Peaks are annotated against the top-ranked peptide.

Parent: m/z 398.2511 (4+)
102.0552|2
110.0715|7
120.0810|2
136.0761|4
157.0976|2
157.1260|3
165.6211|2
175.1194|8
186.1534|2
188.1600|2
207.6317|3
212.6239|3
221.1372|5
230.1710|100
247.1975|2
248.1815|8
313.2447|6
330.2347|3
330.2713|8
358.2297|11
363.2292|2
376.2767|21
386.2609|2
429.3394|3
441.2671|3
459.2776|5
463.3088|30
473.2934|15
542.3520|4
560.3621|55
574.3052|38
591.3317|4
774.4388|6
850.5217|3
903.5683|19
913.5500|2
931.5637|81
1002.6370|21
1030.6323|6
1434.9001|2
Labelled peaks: y1 +K(+229.16) at 376.2767, y2 +S at 463.3088, y3 +P at 560.3621, b1 +(+229.16)-Q at 358.2297, b2 +T at 459.2776, b3 +D at 574.3052, b4 +K(+229.16) at 931.5637, b5 +V at 1030.6323, y3-H2O at 542.3520, b2-H2O at 441.2671, b4-H2O at 913.5500, a1 at 330.2347, a4 at 903.5683, a5 at 1002.6370, int(DK(+229.16)) at 473.2934, intact tag at 230.1710
Call: (+229.16)-QTDK(+229.16)VPSK(+229.16), very high, 99%
PTMs: a TMT 6/10/11-plex tag on the N-terminus, a TMT 6/10/11-plex tag on K4 and a TMT 6/10/11-plex tag on K8 | Elemental formula: C62[13C]12H127N14[15N]3O20 | Precursor mass error: -0.2 ppm | Explained intensity: 82% | Bonds covered: 7 of 7 | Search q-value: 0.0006 | Measured neutral mass: 1588.975 Da | Residues the ladder does not order: none

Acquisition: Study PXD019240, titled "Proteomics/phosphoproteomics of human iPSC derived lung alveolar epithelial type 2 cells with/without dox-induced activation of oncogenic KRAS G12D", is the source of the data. Organism: Homo sapiens. Experimental condition: strain: iPSC line with NKX2-1 GFP and SFTPC tdTomato reporters; material: iPSC-derived alveolar epithelial type 2 cells; genotype: doxycycline-inducible KRAS G12D in AAVS1; extract: whole proteome; tmt mix: doxycycline vs vehicle. Digestion was done with trypsin. Acquired on Q Exactive HF-X. Note that fragments of known charge are reported as if singly charged.